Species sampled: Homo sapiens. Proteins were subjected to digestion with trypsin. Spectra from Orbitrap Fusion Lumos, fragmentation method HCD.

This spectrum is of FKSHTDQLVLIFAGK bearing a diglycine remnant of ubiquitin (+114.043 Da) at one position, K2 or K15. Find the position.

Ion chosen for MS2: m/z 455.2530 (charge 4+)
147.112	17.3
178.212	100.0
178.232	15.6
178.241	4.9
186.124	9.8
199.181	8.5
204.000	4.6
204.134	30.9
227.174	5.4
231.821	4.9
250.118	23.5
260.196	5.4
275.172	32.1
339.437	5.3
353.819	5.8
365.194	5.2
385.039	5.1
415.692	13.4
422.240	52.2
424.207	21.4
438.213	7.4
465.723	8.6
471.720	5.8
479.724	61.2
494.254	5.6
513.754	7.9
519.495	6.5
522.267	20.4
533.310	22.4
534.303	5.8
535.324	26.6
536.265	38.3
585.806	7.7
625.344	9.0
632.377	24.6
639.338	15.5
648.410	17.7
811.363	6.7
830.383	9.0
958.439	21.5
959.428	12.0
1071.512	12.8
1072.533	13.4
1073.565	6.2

Checked against y4 at 422.240, b7²⁺ at 479.724 and b8²⁺ at 536.265: K2 fits, no fit for K15. Position of the modification: K2. Written out: FK(+114.04)SHTDQLVLIFAGK.

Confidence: confident
Marked peaks:
147.11: y1
186.12: y2-H2O
199.18: internal LI-CO
204.13: y2
227.17: internal LI
275.17: y3
415.69: b6²⁺
422.24: y4
479.72: b7²⁺
535.32: y5
536.27: b8²⁺
585.81: b9²⁺
648.41: y6
830.38: b6
958.44: b7
1071.51: b8